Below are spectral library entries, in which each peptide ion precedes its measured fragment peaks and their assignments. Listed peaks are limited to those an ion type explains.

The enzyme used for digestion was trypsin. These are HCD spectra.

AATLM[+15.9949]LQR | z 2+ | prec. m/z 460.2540
115.0868:0.849 (a2)
143.0818:0.533 (b2)
155.0823:0.125 (int AT-H2O)
158.0932:0.131 (y1-NH3)
173.0929:0.159 (int AT)
175.1194:1.000 (y1)
187.1446:0.675 (int TL-CO)
197.1291:0.138 (int TL-H2O)
215.1392:0.152 (int TL)
226.1196:0.305 (b3-H2O)
244.1308:0.281 (b3)
286.1515:0.213 (y2-NH3)
303.1783:0.220 (y2)
338.6957:0.145 (y5++)
339.2038:0.110 (b4-H2O)
416.2642:0.582 (y3)
499.3005:0.799 (y4-CH4SO)
563.2974:0.861 (y4)
612.3860:0.461 (y5-CH4SO)
676.3828:0.340 (y5)
713.4331:0.649 (y6-CH4SO)
777.4326:0.414 (y6)
Estimated probability: 99%

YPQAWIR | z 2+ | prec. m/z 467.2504
112.0873:0.030 (imm R-NH3)
136.0760:1.000 (imm Y)
158.0933:0.052 (y1-NH3)
159.0922:0.067 (imm W)
175.1194:0.352 (y1)
198.1241:0.106 (int PQ-CO)
200.1038:0.030 (int QA)
226.1193:0.272 (int PQ)
233.1291:0.129 (a2)
258.1230:0.043 (int AW)
261.1245:0.072 (b2)
271.1779:0.075 (y2-NH3)
288.2037:0.093 (y2)
297.1568:0.095 (int PQA)
377.2067:0.217 (y6-NH3++)
385.7203:0.591 (y6++)
457.2568:0.041 (y3-NH3)
474.2835:0.198 (y3)
483.2355:0.050 (int PQAW)
545.3209:0.832 (y4)
656.3530:0.284 (y5-NH3)
673.3794:0.975 (y5)
753.4126:0.032 (y6-NH3)
770.4326:0.465 (y6)
Estimated probability: 99%